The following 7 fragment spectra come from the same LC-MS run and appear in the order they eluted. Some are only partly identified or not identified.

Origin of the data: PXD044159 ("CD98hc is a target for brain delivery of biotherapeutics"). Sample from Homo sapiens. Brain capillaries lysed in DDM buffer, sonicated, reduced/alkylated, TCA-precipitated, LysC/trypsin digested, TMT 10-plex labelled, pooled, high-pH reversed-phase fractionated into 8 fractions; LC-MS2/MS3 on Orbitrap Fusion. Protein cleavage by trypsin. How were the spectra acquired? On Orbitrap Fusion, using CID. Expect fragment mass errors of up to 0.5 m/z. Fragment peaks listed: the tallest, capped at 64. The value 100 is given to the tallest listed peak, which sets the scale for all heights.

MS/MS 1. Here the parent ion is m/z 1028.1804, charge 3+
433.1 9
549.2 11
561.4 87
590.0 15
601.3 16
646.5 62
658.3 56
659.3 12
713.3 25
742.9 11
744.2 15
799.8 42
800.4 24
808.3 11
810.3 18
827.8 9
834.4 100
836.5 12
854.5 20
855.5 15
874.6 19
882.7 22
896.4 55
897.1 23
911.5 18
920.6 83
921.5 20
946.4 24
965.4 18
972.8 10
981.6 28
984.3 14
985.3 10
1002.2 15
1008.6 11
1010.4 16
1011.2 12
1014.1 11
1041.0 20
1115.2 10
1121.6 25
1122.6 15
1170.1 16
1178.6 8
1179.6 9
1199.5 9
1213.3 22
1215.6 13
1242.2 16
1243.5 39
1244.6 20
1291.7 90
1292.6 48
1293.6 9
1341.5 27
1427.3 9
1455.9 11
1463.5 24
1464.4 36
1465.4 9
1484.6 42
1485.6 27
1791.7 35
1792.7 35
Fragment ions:
mz,ion
433.1,y2 +GK[TMT6plex]
601.3,y4 +PA
658.3,y5 +G
854.5,y7 +PV
911.5,y8 +G
1121.6,y10 +PP[Oxidation]
561.4,y10++
1178.6,y11 +G
590.0,y11++
1291.7,y12 +P[Oxidation]
646.5,y12++
800.4,y15++ +P[Oxidation]GH
920.6,y18++ +P[Oxidation]GA
1041.0,y21++ +P[Oxidation]GA
1170.1,y24++ +NGS
1341.5,y27++ +RGE
1243.5,b11
1484.6,b14 +P[Oxidation]GA
742.9,b14++
827.8,b16++ +P[Oxidation]G
1791.7,b17 +H
896.4,b17++
981.6,b19++ +P[Oxidation]G
1115.2,b22++ +PP[Oxidation]G
1213.3,b24++ +PV
836.5,y7-H2O
984.3,y20++ or b8-H2O
659.3,y5 13C
1122.6,y10 13C
1244.6,b11 13C
1292.6,y12 13C
1485.6,b14 13C
1792.7,b17 13C
Peptide matches:
1. [TMT6plex]-GDRGENGSP[Oxidation]GAP[Oxidation]GAP[Oxidation]GHP[Oxidation]GPP[Oxidation]GPVGPAGK[TMT6plex]: tentative, 45%
2. [TMT6plex]-GDRGENGSP[Oxidation]GAP[Oxidation]GAP[Oxidation]GHP[Oxidation]GP[Oxidation]PGPVGPAGK[TMT6plex]: speculative, 25%

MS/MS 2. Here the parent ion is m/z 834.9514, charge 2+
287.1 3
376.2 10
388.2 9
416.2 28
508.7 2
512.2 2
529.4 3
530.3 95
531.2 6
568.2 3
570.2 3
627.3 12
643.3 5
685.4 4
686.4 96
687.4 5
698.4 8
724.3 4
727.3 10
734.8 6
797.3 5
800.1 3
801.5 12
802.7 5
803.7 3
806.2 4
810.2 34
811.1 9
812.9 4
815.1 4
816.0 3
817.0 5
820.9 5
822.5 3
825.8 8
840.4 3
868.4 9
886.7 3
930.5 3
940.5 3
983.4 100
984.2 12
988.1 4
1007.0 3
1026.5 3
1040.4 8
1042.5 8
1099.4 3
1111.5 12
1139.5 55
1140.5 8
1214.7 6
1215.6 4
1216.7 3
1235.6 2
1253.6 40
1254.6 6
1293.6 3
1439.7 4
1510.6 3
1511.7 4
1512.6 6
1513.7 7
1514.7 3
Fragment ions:
mz,ion
376.2,y1 +K[TMT6plex]
530.3,y3 +PG
686.4,y5 +GV
801.5,y6 +D
1026.5,y9 +PGA
1253.6,y12 +P[Oxidation]GG
627.3,y12++
287.1,b1 +[TMT6plex]-G
416.2,b2 +E
643.3,b5 +P[Oxidation]GG
797.3,b7 +PG
868.4,b8 +A
983.4,b9 +D
1040.4,b10 +G
1139.5,b11 +V
1293.6,b13 +PG
1235.6,y12-H2O
568.2,b4-H2O
388.2,a2
840.4,a8
1111.5,a11
825.8,prec-H2O++
531.2,y3 13C
687.4,y5 13C
802.7,y6 13C
984.2,b9 13C
1254.6,y12 13C
Peptide matches:
1. [TMT6plex]-GEP[Oxidation]GGPGADGVPGK[TMT6plex]: fair, 70%

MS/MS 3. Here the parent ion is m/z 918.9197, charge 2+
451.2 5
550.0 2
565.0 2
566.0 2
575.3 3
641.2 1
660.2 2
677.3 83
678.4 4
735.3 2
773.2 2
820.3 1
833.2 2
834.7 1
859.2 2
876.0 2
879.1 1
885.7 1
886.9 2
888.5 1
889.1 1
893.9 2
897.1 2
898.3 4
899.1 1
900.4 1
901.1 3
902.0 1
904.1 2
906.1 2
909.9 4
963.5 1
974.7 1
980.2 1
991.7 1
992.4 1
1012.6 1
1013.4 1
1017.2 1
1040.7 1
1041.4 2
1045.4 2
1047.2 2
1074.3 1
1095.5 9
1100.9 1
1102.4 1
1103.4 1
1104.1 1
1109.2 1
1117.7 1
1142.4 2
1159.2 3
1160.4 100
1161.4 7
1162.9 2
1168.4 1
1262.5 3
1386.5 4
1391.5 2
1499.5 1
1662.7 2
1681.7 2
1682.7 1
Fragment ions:
mz,ion
451.2,y3 +LYR
677.3,y5 +PE
1262.5,y9
1391.5,y10 +E
575.3,b3 +[TMT6plex]-SQ[Deamidated]E
898.3,b5 +C[Carbamidomethyl]Y
1045.4,b6 +F
1160.4,b7 +D
1386.5,b9 +PE
1662.7,b11 +LY
660.2,y5-NH3
909.9,prec-H2O++
678.4,y5 13C
1161.4,b7 13C
Peptide matches:
1. [TMT6plex]-SQ[Deamidated]EC[Carbamidomethyl]YFDPELYR: firm, 98%

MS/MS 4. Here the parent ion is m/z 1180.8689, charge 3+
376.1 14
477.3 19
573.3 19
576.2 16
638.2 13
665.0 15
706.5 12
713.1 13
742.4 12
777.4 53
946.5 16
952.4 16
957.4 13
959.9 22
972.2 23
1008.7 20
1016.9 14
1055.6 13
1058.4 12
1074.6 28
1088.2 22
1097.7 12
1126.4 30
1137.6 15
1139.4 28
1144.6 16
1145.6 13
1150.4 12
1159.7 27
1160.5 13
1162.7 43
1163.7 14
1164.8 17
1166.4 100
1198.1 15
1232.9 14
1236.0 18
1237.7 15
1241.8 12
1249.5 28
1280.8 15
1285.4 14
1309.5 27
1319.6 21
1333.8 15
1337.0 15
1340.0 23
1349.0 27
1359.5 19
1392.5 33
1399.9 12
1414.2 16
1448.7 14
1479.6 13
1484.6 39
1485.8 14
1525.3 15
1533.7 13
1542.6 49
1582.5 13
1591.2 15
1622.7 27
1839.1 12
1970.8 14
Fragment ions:
mz,ion
957.4,y9
1058.4,y10 +T
1484.6,y28++
573.3,b3 +[TMT6plex]-DLD
959.9,b16++
1016.9,b17++ +D
1074.6,b18++ +D
1349.0,b23++
1591.2,b28++
1319.6,y12-NH3
1097.7,y21-H2O++
1582.5,b28-H2O++
1542.6,b27++ or y29++
Peptide matches:
1. [TMT6plex]-DLDGTC[Carbamidomethyl]SLHTTASTLDDDGN[Deamidated]YTIMAANPQGR: tentative, 45%
2. [TMT6plex]-DLDGTC[Carbamidomethyl]SLHTTASTLDDDGNYTIMAANPQGR as its M+1 isotope: speculative, 25%

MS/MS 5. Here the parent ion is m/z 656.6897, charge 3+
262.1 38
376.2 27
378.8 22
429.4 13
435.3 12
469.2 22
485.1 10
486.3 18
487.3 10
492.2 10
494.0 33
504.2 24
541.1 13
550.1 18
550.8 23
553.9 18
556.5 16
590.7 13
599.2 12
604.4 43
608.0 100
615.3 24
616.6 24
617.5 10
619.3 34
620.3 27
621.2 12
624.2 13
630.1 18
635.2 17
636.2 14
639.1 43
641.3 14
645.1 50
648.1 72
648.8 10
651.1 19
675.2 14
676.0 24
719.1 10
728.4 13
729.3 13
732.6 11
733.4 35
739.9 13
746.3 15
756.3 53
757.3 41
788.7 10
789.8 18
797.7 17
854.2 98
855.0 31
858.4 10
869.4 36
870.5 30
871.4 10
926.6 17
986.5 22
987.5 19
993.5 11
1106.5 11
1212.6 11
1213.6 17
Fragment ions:
mz,ion
262.1,y2 +SR
504.2,y4 +LE
619.3,y5 +D
756.3,y6 +H
378.8,y6++
869.4,y7 +L
435.3,y7++
492.2,y8++ +I
556.5,y9++ +E
486.3,b2 +K[TMT6plex]Q
615.3,b3 +E
728.4,b4 +L
429.4,b5++ +E
986.5,b6 +E
494.0,b6++
1212.6,b8 +IL
789.8,b11++ +HDL
854.2,b12++ +E
469.2,b2-NH3
Peptide matches:
1. K[TMT6plex]QELEEILHDLESR: good, 95%

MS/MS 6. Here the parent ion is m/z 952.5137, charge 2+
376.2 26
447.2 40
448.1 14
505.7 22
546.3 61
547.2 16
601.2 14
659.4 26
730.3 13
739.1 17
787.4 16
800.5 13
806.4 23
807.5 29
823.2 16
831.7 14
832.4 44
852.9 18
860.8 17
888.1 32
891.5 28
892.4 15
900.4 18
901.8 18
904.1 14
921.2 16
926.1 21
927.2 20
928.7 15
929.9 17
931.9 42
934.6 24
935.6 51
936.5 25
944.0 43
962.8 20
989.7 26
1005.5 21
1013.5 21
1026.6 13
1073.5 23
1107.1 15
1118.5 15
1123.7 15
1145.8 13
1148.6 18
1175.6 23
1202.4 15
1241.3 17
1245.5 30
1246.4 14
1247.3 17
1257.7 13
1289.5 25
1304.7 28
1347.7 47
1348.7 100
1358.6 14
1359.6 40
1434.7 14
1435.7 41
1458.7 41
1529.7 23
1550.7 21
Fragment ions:
mz,ion
376.2,y1 +K[TMT6plex]
447.2,y2 +A
546.3,y3 +V
659.4,y4 +I
806.4,y5 +F
935.6,y6 +E
1347.7,y10
1434.7,y11 +S
832.4,y13++ +LD
1245.5,b11
1358.6,b12 +I
448.1,y2 13C
547.2,y3 13C
936.5,y6 13C
1246.4,b11 13C
Peptide matches:
1. LQLDSPEDAEFIVAK[TMT6plex]: firm, 99%

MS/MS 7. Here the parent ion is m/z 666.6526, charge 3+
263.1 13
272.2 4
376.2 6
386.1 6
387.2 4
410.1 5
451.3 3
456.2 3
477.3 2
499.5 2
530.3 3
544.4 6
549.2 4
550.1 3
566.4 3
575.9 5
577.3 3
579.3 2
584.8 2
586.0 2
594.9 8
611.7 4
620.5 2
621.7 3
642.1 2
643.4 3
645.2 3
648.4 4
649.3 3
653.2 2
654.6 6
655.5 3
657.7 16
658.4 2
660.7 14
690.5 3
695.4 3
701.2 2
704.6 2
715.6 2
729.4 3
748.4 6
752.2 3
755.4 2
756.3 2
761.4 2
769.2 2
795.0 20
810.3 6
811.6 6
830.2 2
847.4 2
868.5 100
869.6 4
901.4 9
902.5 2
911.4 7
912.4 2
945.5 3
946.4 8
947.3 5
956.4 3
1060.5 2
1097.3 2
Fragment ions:
mz,ion
263.1,y2 +PF
410.1,y3 +F
566.4,y4 +R
695.4,y5 +E
810.3,y6 +D
911.4,y7 +T
584.8,y9++ +AW
701.2,b4
901.4,b6 +EA
795.0,b11++
868.5,b12++ +F
660.7,prec-H2O+++
902.5,b6 13C
912.4,y7 13C
Peptide matches:
1. [TMT6plex]-DQLDEAWTDERFPF: firm, 99%